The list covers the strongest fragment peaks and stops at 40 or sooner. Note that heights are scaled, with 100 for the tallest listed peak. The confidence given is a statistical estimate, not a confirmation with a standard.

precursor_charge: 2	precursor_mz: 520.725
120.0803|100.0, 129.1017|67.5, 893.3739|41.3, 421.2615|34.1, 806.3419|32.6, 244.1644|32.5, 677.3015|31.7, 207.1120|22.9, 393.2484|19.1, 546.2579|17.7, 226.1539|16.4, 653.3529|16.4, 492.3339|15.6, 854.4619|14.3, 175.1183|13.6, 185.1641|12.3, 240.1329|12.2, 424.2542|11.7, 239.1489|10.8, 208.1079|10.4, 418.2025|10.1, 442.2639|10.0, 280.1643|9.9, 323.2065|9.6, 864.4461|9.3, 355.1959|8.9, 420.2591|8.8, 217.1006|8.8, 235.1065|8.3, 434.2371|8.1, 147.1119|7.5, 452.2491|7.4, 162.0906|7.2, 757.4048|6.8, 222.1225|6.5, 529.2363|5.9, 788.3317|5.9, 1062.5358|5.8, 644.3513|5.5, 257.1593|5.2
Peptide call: FSEMQNER
Assignment confidence: almost certain
Modifications: none; Formula: C42H65N13O16S; Bond coverage: 6 of 7; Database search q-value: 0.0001; Organism: Homo sapiens; Neutral mass: 1039.435 Da; Stretches of unproven order: N6-E7
Explained peaks:
m/z 120.0803: immonium F
m/z 175.1183: y1
m/z 207.1120: a2
m/z 235.1065: b2
m/z 418.2025: y3
m/z 529.2363: y4-17
m/z 546.2579: y4
m/z 677.3015: y5
m/z 788.3317: y6-18
m/z 806.3419: y6
m/z 893.3739: y7

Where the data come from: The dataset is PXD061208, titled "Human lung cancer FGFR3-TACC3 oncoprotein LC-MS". Species sampled: Homo sapiens. Enzyme: trypsin. Data were collected with HCD fragmentation on Orbitrap Exploris 480.